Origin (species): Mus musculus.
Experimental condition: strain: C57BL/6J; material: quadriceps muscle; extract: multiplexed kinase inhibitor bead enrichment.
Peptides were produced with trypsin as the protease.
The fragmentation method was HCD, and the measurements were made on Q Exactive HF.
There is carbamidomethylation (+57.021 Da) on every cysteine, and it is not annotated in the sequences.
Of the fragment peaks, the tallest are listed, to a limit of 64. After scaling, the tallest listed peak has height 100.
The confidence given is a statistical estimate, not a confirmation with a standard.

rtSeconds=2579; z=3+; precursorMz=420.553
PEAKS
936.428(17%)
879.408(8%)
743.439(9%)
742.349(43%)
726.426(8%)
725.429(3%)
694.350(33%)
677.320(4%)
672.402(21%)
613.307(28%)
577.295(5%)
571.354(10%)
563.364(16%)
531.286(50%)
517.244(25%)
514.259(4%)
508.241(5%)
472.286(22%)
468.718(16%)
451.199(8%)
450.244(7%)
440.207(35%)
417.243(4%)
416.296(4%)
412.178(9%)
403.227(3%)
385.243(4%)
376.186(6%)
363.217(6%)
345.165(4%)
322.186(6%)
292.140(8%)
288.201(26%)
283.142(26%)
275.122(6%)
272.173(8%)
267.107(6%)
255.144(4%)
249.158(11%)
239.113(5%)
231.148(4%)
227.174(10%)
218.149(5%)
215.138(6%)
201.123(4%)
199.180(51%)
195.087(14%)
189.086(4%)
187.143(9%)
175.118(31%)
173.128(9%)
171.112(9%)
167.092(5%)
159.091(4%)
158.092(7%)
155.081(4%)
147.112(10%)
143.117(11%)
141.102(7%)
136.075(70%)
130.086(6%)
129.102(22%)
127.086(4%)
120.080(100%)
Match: LLPGHEYQFR, 99%
Modified residues: none
Elemental formula: C59H86N16O15
Bonds covered: 8 of 9
Precursor neutral mass: 1258.637 Da
Peak identities:
- F immonium, 120.080
- Y immonium, 136.075
- a2, 199.180
- y5, 742.349
- y6(2+), 440.207
- y1, 175.118
- y4, 613.307
- y8(2+), 517.244
- y7, 936.428
- y7(2+), 468.718
- internal-GH, 195.087
- b2, 227.174
- internal-PGH, 292.140
- y6, 879.408
- y3, 450.244
- y1-17, 158.092
- internal-HE, 267.107
- y2, 322.186
- internal-GH-28, 167.092
- y8-18(2+), 508.241
- internal-HE-28, 239.113
- internal-PG, 155.081
- internal-PG-28, 127.086
- y8(3+), 345.165